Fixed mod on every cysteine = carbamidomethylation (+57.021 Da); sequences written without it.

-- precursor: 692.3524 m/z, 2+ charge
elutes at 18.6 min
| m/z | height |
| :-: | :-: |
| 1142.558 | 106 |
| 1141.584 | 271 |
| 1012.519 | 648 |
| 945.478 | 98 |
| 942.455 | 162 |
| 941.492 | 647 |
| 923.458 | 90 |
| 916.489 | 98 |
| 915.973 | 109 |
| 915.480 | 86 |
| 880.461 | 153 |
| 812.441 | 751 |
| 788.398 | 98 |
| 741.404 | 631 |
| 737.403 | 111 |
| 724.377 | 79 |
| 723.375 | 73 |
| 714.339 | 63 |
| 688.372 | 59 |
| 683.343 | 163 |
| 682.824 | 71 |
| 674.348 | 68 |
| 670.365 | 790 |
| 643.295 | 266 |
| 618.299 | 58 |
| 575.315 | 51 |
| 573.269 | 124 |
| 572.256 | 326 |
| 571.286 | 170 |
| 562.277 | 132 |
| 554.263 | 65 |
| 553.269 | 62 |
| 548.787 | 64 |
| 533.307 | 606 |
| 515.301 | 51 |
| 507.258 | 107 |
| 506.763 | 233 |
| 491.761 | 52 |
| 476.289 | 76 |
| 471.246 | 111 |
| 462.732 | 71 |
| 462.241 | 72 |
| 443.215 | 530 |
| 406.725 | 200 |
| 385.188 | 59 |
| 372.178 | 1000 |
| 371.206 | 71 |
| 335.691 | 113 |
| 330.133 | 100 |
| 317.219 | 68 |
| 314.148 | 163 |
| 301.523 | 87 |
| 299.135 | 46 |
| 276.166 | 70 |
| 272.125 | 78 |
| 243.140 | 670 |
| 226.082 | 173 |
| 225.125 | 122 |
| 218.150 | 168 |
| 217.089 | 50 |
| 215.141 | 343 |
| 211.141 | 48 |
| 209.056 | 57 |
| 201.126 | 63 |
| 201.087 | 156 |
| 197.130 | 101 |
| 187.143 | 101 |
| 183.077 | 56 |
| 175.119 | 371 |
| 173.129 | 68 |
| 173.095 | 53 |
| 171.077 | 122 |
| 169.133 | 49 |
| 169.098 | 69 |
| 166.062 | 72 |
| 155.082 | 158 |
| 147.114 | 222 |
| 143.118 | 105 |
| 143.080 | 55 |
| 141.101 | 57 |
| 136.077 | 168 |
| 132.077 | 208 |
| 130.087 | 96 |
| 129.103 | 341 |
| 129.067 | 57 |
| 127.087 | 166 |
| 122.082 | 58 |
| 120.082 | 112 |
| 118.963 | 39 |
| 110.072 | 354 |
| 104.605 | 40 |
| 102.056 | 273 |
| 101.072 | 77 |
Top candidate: (+27.99)-TIEAEAAHGTVTR [good]
Modified residues: formylation on the N-terminus; Calculated monoisotopic mass: 1382.6790 Da; Precursor error: +8.1 ppm; Cleavages seen: 10 of 12; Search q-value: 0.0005
Fragment ions:
372.178 b3
670.365 y6
812.441 y8
1012.519 y10
941.492 y9
741.404 y7
533.307 y5
443.215 b4
175.119 y1
110.072 immonium H
215.141 a2
572.256 b5
102.056 a1
643.295 b6
506.763 y10++
406.725 y8++
571.286 y11++
683.343 prec-H2O++
201.087 internal EA
562.277 y11-H2O++
225.125 b2-H2O
335.691 y6++
471.246 y9++
330.133 internal EAE
724.377 y7-NH3
272.125 internal AEA
476.289 y4
462.241 y9-H2O++
371.206 y7++
462.732 y9-NH3++
276.166 y2
173.129 internal TV-CO
714.339 b7
201.126 internal TV
183.077 internal EA-H2O
173.095 internal EA-CO
515.301 y5-H2O

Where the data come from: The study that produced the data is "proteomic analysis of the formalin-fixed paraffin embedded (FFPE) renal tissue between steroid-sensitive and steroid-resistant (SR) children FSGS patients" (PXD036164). The sample was sourced from Homo sapiens. Conditions of this sample: material: kidney biopsy, formalin-fixed paraffin-embedded; clinical group: focal segmental glomerulosclerosis (children). Digested with trypsin. Run on Q Exactive HF, fragmented with HCD.